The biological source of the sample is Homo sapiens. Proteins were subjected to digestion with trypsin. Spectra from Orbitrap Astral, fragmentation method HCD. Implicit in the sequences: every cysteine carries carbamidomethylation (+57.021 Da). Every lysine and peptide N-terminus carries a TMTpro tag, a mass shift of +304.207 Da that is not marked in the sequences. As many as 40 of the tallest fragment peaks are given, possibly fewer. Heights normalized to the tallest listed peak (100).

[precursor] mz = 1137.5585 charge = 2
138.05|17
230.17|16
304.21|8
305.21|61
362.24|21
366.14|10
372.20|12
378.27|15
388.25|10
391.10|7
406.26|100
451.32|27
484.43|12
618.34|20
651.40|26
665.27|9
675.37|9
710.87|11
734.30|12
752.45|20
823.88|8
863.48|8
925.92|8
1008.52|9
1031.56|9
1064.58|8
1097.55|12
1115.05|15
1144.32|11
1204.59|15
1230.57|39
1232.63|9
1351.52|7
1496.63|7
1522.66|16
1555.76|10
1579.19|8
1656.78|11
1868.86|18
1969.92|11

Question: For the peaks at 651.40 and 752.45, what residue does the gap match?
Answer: Here the gap is 101.05, a match for threonine (T) with its residue mass of 101.05.

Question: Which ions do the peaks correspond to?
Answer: 451.32 -> y1 | 651.40 -> y3 | 752.45 -> y4 | 1204.59 -> y7 | 1656.78 -> y11 | 1868.86 -> y13 | 406.26 -> b1 | 618.34 -> b3 | 1230.57 -> b8 | 1522.66 -> b10 | 863.48 -> y5-H2O | 925.92 -> y13-H2O^2 | 378.27 -> a1 | 665.27 -> internal-PDTSTY | 305.21 -> intact tag

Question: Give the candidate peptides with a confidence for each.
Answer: TPDTSTYCYETAEK (confident)

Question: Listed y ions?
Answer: y1, y3, y4, y7, y11 and y13.